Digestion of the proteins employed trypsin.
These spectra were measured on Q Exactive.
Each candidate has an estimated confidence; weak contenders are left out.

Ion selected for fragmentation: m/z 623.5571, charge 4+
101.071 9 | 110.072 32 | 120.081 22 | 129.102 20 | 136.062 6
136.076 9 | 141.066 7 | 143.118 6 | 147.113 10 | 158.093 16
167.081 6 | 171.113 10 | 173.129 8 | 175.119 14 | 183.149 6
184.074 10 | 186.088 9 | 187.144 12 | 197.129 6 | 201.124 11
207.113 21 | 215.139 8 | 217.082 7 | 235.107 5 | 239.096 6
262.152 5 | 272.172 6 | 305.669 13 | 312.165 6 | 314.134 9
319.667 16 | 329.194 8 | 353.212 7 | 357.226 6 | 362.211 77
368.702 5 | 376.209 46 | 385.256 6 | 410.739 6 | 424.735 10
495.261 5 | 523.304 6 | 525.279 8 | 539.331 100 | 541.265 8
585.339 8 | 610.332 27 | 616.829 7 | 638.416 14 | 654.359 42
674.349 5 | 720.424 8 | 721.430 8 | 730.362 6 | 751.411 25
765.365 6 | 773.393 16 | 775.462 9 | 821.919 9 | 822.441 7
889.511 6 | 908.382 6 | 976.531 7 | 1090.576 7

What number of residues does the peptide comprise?
23 residues in total.

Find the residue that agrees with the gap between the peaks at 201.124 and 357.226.
A gap of 156.102 fits arginine (R), residue mass 156.101.

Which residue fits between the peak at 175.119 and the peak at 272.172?
It works out to 97.053, which fits proline (P) (residue mass 97.053).

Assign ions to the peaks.
y1 +R 175.119, y2 +P 272.172, y3 +G 329.194, y5 +PL 539.331, y7 +HV 775.462, y9 +SN 976.531, y10 +N 1090.576, y12²⁺ +AA 616.829, y13²⁺ +D 674.349, y15²⁺ +PT 773.393, y16²⁺ +P 821.919, b2 +IS 201.124, b3 +R 357.226, b5 +LD 585.339, y1-NH3 158.093, y3-NH3 312.165, b6-H3PO4 654.359, b7-H3PO4 751.411, b7-H3PO4²⁺ 376.209, b8-H3PO4²⁺ 424.735, a2 173.129, int LG-CO 143.118, int LG 171.113, int AN 186.088, int VP 197.129, int TD 217.082, int PTD 314.134, H immonium 110.072

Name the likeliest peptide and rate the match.
ISRLDS(+79.97)PPPTDAANSNHVPLGPR
Assignment confidence: 99%